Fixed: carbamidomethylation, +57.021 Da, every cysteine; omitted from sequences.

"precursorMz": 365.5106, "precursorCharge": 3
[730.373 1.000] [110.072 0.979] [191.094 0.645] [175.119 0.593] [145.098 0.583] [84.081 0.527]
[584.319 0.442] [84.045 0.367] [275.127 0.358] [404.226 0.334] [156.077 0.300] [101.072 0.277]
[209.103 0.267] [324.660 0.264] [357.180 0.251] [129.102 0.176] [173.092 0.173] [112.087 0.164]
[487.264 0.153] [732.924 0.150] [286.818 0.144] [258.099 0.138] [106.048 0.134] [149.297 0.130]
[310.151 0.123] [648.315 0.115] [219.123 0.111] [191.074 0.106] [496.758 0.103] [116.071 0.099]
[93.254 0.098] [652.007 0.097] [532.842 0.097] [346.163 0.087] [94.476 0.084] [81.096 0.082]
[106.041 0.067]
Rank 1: TAHHPM[Oxidation]GTAR [very high, 98%]
Mods: oxidation on M6
Chemical formula: C44H71N17O14S
Error: +1.1 ppm
Bonds covered: 5 of 9
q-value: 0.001
Species: Streptomyces rimosus
Peak labels:
110.072 → imm(H)
112.087 → imm(R-NH3)
145.098 → a2
173.092 → b2
175.119 → y1
310.151 → b3
324.660 → y6 2+
346.163 → int AHH
404.226 → y4
487.264 → y5-CH4SO
584.319 → y6-CH4SO
648.315 → y6

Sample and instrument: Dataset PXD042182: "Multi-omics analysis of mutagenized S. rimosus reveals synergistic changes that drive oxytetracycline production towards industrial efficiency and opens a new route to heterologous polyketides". The biological source of the sample is Streptomyces rimosus subsp. rimosus. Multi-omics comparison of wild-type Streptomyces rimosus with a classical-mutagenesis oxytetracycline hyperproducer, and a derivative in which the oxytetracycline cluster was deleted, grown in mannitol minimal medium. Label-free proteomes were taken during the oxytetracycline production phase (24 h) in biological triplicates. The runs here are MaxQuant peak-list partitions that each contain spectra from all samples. Sample details: material: cells. Proteolysis was carried out with trypsin. Instrument used: Q Exactive HF. Fragment m/z values are singly charged equivalents where a charge could be assigned, and as recorded otherwise.